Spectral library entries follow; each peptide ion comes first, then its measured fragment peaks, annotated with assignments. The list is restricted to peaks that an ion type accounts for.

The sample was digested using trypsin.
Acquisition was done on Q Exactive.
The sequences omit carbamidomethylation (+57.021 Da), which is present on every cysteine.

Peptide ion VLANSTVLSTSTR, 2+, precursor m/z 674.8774
157.133 / 6 (int LA-CO)
158.093 / 6 (y1-NH3+)
173.129 / 6 (int TV-CO)
175.119 / 59 (y1+)
183.113 / 11 (int TV-H2O)
185.128 / 8 (int LA)
185.165 / 100 (a2+)
186.087 / 7 (int AN)
189.086 / 7 (int ST)
201.124 / 21 (int TV)
202.082 / 22 (int NS)
213.159 / 77 (b2+)
273.118 / 6 (int ANS)
299.172 / 8 (int LAN)
363.198 / 6 (y3+)
551.283 / 38 (y5+)
664.362 / 56 (y6+)
763.425 / 30 (y7+)
864.471 / 24 (y8+)
951.496 / 26 (y9+)
1065.546 / 25 (y10+)
1136.592 / 39 (y11+)
Confidence: confident, 99%

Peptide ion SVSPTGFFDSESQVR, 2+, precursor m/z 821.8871
120.081 / 34 (imm(F))
157.097 / 19 (int SP-CO)
159.112 / 53 (a2+)
167.080 / 7 (int SP-H2O)
171.112 / 36 (int PT-CO)
175.118 / 35 (y1+)
181.096 / 11 (int PT-H2O)
185.091 / 17 (int SP)
187.107 / 52 (b2+)
199.108 / 18 (int PT)
256.127 / 10 (b3-H2O+)
274.139 / 14 (b3+)
286.138 / 14 (int SPT)
489.276 / 38 (y4+)
685.318 / 44 (y12++)
705.346 / 64 (y6+)
967.443 / 94 (y8+)
1114.511 / 35 (y9+)
1171.532 / 100 (y10+)
1272.587 / 55 (y11+)
Confidence: confident, 99%

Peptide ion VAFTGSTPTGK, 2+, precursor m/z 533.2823
74.061 / 14 (imm(T))
84.081 / 44 (imm(K-NH3))
120.081 / 100 (imm(F))
129.102 / 66 (y1-H2O+)
130.086 / 13 (y1-NH3+)
143.118 / 65 (a2+)
147.113 / 22 (y1+)
171.113 / 43 (b2+)
204.135 / 9 (y2+)
402.233 / 28 (y4+)
476.254 / 5 (b5+)
524.274 / 4 (precursor-H2O++)
647.336 / 23 (y7+)
748.384 / 20 (y8+)
895.450 / 9 (y9+)
Confidence: confident, 99%

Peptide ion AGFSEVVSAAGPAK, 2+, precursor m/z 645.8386
101.071 / 100 (a2+)
102.055 / 7 (imm(E))
120.081 / 47 (imm(F))
129.102 / 32 (y1-H2O+)
130.086 / 16 (y1-NH3+)
147.112 / 31 (y1+)
201.123 / 8 (y2-NH3+)
218.150 / 18 (y2+)
248.140 / 13 (a3+)
276.134 / 9 (b3+)
315.202 / 4 (y3+)
329.180 / 7 (int VSAA)
372.224 / 4 (y4+)
601.325 / 7 (y7+)
700.398 / 8 (y8+)
799.460 / 7 (y9+)
Confidence: confident, 99%